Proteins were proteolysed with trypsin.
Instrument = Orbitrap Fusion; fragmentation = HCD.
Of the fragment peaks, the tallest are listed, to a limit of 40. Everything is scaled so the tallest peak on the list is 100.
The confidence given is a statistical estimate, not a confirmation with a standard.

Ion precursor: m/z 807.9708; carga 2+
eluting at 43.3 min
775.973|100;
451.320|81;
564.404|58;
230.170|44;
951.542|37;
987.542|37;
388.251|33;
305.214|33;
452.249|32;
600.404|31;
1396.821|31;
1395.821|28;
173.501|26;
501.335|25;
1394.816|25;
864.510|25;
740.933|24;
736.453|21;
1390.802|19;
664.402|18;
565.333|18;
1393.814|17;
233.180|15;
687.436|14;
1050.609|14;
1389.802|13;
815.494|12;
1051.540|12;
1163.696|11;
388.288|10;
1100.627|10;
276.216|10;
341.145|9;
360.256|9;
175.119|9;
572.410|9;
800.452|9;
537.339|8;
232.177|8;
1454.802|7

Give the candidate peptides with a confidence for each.
(+304.21)-M(+15.99)LVSGAGDIK(+304.21) (99%)

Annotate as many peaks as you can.
775.973	precursor-CH4SO++
451.320	y1+
564.404	y2+
951.542	y7+
987.542	b8-CH4SO+
305.214	cleaved tag
452.249	b1+
600.404	b3-CH4SO+
501.335	b2-CH4SO+
864.510	y6+
736.453	y4+
664.402	b3+
565.333	b2+
687.436	b4-CH4SO+
1050.609	y8+
815.494	b6-CH4SO+
1051.540	b8+
1163.696	y9+
1100.627	b9-CH4SO+
537.339	a2+

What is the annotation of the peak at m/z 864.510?
The ion y6+ accounts for m/z 864.510: the last 6 residues (GAGDIK), charge 1+.

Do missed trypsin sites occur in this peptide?
No site was missed.

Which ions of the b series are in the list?
b1, b2, b3 and b8.